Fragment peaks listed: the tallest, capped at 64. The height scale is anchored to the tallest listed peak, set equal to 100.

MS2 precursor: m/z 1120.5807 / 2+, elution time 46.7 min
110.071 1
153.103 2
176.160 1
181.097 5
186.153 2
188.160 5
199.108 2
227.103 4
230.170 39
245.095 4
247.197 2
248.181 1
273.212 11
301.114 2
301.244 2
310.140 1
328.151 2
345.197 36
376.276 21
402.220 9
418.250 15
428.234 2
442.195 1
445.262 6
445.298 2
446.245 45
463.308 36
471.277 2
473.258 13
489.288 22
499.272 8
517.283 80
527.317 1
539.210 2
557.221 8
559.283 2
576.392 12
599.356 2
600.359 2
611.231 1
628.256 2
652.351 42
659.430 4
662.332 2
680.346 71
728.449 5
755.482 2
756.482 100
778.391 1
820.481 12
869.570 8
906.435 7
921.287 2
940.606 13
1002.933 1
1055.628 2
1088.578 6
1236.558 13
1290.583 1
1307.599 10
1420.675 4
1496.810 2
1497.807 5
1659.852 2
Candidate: (+229.16)-DTAYPETNDAIPM(+15.99)ISK(+229.16) (0.99)
Modifications: a TMT 6/10/11-plex tag on the N-terminus, oxidation on M13 and a TMT 6/10/11-plex tag on K16; Precursor mass error: +0.9 ppm; Intensity explained: 88%; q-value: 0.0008; Protein: Structural maintenance of chromosomes protein 3 (Smc3, Q9CW03); Position in protein: 597-612; Neutral mass: 2239.147 Da; Order not fixed by the main ion series: P5-E6, T7-D9, P12-M13
What each peak is: 199.108 [internal-PE-CO], 227.103 [internal-PE], 230.170 [cleaved tag], 245.095 [internal-PM(+15.99)], 301.114 [internal-NDA], 310.140 [internal-PET-H2O], 328.151 [internal-PET], 345.197 [b1], 376.276 [y1], 418.250 [a2], 428.234 [b2-H2O], 442.195 [internal-PETN], 445.298 [y2-H2O], 446.245 [b2], 463.308 [y2], 489.288 [a3], 499.272 [b3-H2O], 517.283 [b3], 557.221 [internal-PETND], 576.392 [y3], 628.256 [internal-PETNDA], 652.351 [a4], 659.430 [y4-CH4SO], 662.332 [b4-H2O], 680.346 [b4], 756.482 [y5-CH4SO], 820.481 [y5], 869.570 [y6-CH4SO], 906.435 [b6], 940.606 [y7-CH4SO], 1055.628 [y8-CH4SO], 1088.578 [prec-CH4SO^2+], 1236.558 [b9], 1307.599 [b10], 1420.675 [b11], 1496.810 [y12-CH4SO]

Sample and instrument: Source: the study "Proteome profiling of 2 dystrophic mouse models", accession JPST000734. The sample analysed here came from Mus musculus. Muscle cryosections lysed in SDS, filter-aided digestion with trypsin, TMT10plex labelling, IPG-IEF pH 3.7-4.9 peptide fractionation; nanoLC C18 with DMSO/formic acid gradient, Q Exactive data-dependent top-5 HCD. Recorded for this sample: strain: C57BL/6 background; material: tibialis anterior muscle; health: mixed: healthy and Duchenne muscular dystrophy models; multiplexed genotypes: wild type, mdx, mdx52 (3 mice each); fraction: IEF fraction 14. The digestion used trypsin. Spectra were acquired by HCD fragmentation; the instrument was Q Exactive.